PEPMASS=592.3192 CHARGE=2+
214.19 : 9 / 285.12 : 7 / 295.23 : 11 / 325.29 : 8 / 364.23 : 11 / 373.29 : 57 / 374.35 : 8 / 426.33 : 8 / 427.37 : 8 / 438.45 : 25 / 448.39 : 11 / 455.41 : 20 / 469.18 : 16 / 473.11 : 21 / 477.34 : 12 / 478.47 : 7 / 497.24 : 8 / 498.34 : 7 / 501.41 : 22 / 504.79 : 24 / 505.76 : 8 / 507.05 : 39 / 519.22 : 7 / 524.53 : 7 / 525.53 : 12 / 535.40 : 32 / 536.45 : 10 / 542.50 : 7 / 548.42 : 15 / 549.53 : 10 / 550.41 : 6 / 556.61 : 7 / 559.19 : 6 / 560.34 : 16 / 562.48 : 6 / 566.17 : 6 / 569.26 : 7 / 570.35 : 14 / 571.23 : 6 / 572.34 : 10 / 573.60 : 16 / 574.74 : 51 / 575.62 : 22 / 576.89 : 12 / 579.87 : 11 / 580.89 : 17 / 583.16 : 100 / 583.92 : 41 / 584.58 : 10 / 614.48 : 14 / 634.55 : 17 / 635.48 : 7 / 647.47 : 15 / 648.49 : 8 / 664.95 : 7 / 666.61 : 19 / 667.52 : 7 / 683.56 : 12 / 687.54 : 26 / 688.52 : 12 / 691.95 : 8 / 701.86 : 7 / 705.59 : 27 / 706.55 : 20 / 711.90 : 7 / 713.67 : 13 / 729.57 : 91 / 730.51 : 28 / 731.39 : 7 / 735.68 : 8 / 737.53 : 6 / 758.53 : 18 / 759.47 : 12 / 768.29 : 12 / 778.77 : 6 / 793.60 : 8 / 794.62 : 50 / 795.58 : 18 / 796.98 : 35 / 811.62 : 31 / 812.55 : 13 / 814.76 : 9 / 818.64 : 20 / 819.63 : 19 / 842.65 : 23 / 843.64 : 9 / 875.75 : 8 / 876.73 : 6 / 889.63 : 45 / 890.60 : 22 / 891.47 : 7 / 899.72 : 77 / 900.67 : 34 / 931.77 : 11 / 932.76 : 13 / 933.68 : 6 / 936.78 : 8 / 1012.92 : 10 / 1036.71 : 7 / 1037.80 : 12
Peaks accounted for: 325.29 = b4-NH3 | 373.29 = y3 | 374.35 = y3 M+1 | 455.41 = b5 | 501.41 = y4 | 507.05 = y9^2 | 542.50 = a6 | 583.16 = parent-H2O^2 | 614.48 = y5 | 683.56 = b7 | 729.57 = y6 | 730.51 = y6 M+1 | 793.60 = b8-H2O | 811.62 = b8 | 812.55 = b8 M+1 | 842.65 = y7 | 843.64 = y7 M+1 | 899.72 = y8 | 900.67 = y8 M+1 | 1037.80 = b10
Peptide matches:
- GNLGIDLQPEK, 99%
Formula: C51H86N14O18; Calculated monoisotopic mass: 1182.6245 Da; Error: -0.5 ppm; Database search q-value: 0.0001; Observed mass: 1182.624 Da; Residues the ladder does not order: G1-N2, P9-E10

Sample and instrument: Material from Selaginella moellendorffii was analysed. The sample: run type: fraction series; material: green tissue; extract: native protein extract, size exclusion chromatography; fraction: SEC fraction 26. Cleaved with trypsin. Recorded on Orbitrap Fusion Lumos. Low-resolution MS/MS; allow 0.5 m/z on fragment masses.